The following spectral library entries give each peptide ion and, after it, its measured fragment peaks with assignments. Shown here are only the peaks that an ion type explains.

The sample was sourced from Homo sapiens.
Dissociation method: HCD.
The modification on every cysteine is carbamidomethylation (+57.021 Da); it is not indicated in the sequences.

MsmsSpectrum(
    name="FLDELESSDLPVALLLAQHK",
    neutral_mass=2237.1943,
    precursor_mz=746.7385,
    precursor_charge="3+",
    m_z=np.array([169.133, 197.128, 215.139, 217.082, 229.118, 233.165, 243.133, 245.076, 261.160, 266.160, 268.165, 284.171, 290.098, 326.170, 358.160, 376.188, 381.249, 394.220, 395.203, 412.229, 419.142, 483.265, 487.210, 505.227, 545.342, 590.316, 596.354, 601.883, 618.317, 692.408, 702.914, 703.416, 709.438, 802.454, 822.520, 867.499, 893.561, 989.543, 992.628, 1036.450, 1072.649, 1089.677, 1149.533, 1491.853]),
    intensity=np.array([51, 96, 85, 32, 55, 564, 140, 229, 222, 35, 86, 88, 114, 32, 247, 221, 31, 38, 29, 49, 87, 170, 105, 161, 285, 38, 220, 42, 41, 99, 30, 52, 289, 41, 178, 29, 286, 38, 110, 47, 38, 1000, 37, 38]),
    assignment=["internal-PV-CO", "internal-PV", "internal-EL-CO", "internal-ES", "internal-LD", "a(2)", "internal-EL", "internal-DE", "b(2)", "y(2)-H2O", "internal-PVA", "y(2)", "internal-SSD", "internal-DLP", "internal-LDE", "b(3)", "internal-LPVA", "y(3)-H2O", "y(3)-NH3", "y(3)", "internal-ESSD", "y(4)", "b(4)-H2O", "b(4)", "y(10)++", "a(5)", "y(5)", "y(11)++", "b(5)", "y(6)-NH3", "y(13)++", "y(13)++ 13C", "y(6)", "y(15)-NH3++", "y(7)", "y(16)++", "y(8)", "y(18)++", "y(9)", "b(9)", "y(10)-NH3", "y(10)", "b(10)", "y(14)"]
)
Probability correct: 99%